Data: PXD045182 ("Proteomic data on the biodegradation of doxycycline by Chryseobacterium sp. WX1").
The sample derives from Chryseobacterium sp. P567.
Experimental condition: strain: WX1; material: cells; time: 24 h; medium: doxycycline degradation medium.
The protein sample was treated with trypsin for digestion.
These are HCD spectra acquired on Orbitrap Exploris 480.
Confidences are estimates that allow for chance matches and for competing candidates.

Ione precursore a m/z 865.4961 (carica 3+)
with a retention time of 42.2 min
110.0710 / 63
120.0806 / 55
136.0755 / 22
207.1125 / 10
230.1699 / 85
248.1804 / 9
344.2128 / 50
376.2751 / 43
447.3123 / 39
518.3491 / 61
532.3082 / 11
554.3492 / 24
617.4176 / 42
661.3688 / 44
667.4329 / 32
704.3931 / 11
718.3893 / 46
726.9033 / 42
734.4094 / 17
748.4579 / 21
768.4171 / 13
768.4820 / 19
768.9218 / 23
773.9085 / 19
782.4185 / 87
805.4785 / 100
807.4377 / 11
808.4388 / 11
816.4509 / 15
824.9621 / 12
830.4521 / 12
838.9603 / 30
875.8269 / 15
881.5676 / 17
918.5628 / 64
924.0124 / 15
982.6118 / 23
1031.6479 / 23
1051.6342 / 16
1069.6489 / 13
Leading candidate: (+229.16)-NPIITLTSHDNQLLGMVAAK(+229.16)
Probability: 99%
Mods: a TMT 6/10/11-plex tag on the N-terminus and a TMT 6/10/11-plex tag on K20 | Chemical formula: C109[13C]8H198N28[15N]2O33S | Calculated monoisotopic mass: 2593.4667 Da | Precursor mass error: -0.1 ppm | Matched intensity: 78% | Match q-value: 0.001
Assignments: Imm-H at 110.07, tag ion at 230.17, b1 at 344.21, y1 at 376.28, y2 at 447.31, y3 at 518.35, b3 at 554.35, y4 at 617.42, b10(2+) at 661.37, b4 at 667.43, b11(2+) at 718.39, y5 at 748.46, b5 at 768.48, b12-NH3(2+) at 773.91, b12(2+) at 782.42, y6 at 805.48, b13-NH3(2+) at 830.45, b13(2+) at 838.96, b6 at 881.57, y7 at 918.56, b15(2+) at 924.01, b7 at 982.61, y8 at 1031.65, b8-H2O at 1051.63, b8 at 1069.65